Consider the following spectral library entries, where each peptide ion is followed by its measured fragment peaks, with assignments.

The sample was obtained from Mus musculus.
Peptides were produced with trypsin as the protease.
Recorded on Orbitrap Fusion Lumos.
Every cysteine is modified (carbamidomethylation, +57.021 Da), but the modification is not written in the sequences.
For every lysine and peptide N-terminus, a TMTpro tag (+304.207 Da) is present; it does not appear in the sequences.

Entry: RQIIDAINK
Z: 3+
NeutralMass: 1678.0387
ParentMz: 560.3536
peaks:
- [1547.888, 9]
- [1521.919, 53]
- [1518.909, 18]
- [1506.902, 4]
- [1503.892, 8]
- [1449.880, 4]
- [1396.802, 5]
- [1392.786, 5]
- [1374.836, 6]
- [1370.804, 9]
- [1368.805, 21]
- [1366.798, 11]
- [1364.791, 18]
- [1358.776, 10]
- [1350.779, 7]
- [1346.766, 7]
- [1341.749, 6]
- [1293.758, 7]
- [1246.741, 8]
- [1229.716, 12]
- [1228.730, 6, "b(8)"]
- [1114.689, 13, "b(7)"]
- [1086.694, 18, "a(7)"]
- [1073.599, 7]
- [1001.604, 32, "b(6)"]
- [984.577, 6, "b(6)-NH3"]
- [930.568, 100, "b(5)"]
- [913.541, 11, "b(5)-NH3"]
- [864.510, 5, "y(5)"]
- [801.437, 5]
- [775.449, 16]
- [773.442, 7]
- [770.434, 15]
- [749.483, 13, "y(4)"]
- [702.458, 7, "b(3)"]
- [685.430, 12, "b(3)-NH3"]
- [678.446, 6, "y(3)"]
- [674.462, 8, "a(3)"]
- [614.869, 4, "b(8)++"]
- [572.347, 14, "b(2)-NH3"]
- [565.362, 23, "y(2)"]
- [546.356, 7]
- [532.377, 14]
- [489.335, 28]
- [461.341, 6]
- [461.304, 51]
- [451.319, 20, "y(1)"]
- [444.288, 4]
- [433.309, 20, "y(1)-H2O"]
- [418.295, 8]
- [408.238, 5]
- [404.282, 4]
- [394.277, 5]
- [388.287, 8]
- [376.251, 20]
- [362.235, 19]
- [323.224, 10]
- [305.214, 16, "intact tag"]
- [295.193, 7, "b(2)++"]
- [246.156, 5]
- [232.176, 4]
- [230.170, 15]
- [175.119, 8]
- [110.071, 10]
Conf.: 99%

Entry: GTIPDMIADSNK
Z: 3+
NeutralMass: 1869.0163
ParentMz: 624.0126
peaks:
- [1639.887, 4]
- [1032.570, 1, "b(7)"]
- [1013.627, 2]
- [919.487, 41, "b(6)"]
- [918.485, 2]
- [891.492, 5, "a(6)"]
- [865.436, 3]
- [838.458, 15, "y(5)"]
- [821.432, 2, "y(5)-NH3"]
- [796.416, 2]
- [792.430, 2]
- [788.447, 100, "b(5)"]
- [787.444, 5]
- [767.421, 17, "y(4)"]
- [750.395, 2, "y(4)-NH3"]
- [749.410, 2, "y(4)-H2O"]
- [734.436, 2]
- [668.356, 2]
- [652.394, 17, "y(3)"]
- [589.362, 3]
- [582.360, 4]
- [581.325, 2]
- [576.367, 61, "b(3)"]
- [575.365, 4]
- [565.363, 14, "y(2)"]
- [558.357, 5, "b(3)-H2O"]
- [548.373, 11, "a(3)"]
- [548.336, 4, "y(2)-NH3"]
- [538.352, 1]
- [532.341, 2]
- [518.325, 1]
- [463.283, 25, "b(2)"]
- [462.280, 2]
- [461.303, 3]
- [451.320, 31, "y(1)"]
- [445.273, 3, "b(2)-H2O"]
- [435.289, 3, "a(2)"]
- [434.257, 3]
- [429.216, 2]
- [419.257, 3]
- [388.288, 12]
- [362.236, 4, "b(1)"]
- [344.127, 8, "PDM internal"]
- [338.134, 3]
- [323.225, 3]
- [305.214, 13, "intact tag"]
- [232.177, 2]
- [230.170, 10]
- [227.102, 2]
- [217.137, 2]
- [213.087, 23, "PD internal"]
- [207.113, 1]
- [203.066, 2, "DS internal"]
- [197.128, 2]
- [187.071, 2, "AD internal"]
- [185.092, 2, "PD-CO internal"]
- [148.883, 2]
- [148.875, 3]
- [148.858, 2]
- [148.850, 2]
- [141.066, 1]
- [136.075, 5]
- [120.081, 6]
- [110.071, 3]
Conf.: 99%